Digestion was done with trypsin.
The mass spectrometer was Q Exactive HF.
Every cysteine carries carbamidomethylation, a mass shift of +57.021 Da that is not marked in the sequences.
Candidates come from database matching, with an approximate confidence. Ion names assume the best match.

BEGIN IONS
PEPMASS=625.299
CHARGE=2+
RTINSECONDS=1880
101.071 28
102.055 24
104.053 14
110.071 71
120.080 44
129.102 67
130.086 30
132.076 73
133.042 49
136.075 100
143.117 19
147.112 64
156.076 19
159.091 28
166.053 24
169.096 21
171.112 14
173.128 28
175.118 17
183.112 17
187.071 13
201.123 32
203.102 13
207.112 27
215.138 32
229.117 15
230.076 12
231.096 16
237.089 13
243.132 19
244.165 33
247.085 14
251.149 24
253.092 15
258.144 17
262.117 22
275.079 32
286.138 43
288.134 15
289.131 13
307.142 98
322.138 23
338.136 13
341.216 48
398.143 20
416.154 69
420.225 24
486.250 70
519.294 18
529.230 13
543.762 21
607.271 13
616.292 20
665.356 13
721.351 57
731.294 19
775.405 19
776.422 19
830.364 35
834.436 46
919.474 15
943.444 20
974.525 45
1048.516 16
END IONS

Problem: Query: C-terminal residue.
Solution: Residue: lysine (K).

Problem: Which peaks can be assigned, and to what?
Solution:
147.112 → y1+ +K
307.142 → y2+ +C
420.225 → y3+ +L
519.294 → y4+ +V
721.351 → y6+ +SD
834.436 → y7+ +L
486.250 → y8++ +H
543.762 → y9++ +D
416.154 → b3+ +YDH
731.294 → b6+ +LSD
830.364 → b7+ +V
943.444 → b8+ +L
129.102 → y1-H2O+
130.086 → y1-NH3+
289.131 → y2-H2O+
398.143 → b3-H2O+
616.292 → precursor-H2O++
173.128 → LS-CO internal
183.112 → LS-H2O internal
201.123 → LS internal
251.149 → HL internal
253.092 → DH internal
110.071 → imm H
133.042 → imm C(cam)
136.075 → imm Y

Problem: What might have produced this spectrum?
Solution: YDHLSDVLCK, 0.99

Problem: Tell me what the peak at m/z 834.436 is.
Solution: The ion observed at m/z 834.436 is y7+. It represents the last 7 residues (LSDVLCK), charge 1+.

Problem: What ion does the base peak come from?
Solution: That's imm Y at m/z 136.075, in other words the immonium ion of tyrosine.

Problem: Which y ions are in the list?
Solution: y1, y2, y3, y4, y6, y7, y8 and y9.

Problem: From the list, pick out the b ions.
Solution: b3, b6, b7 and b8.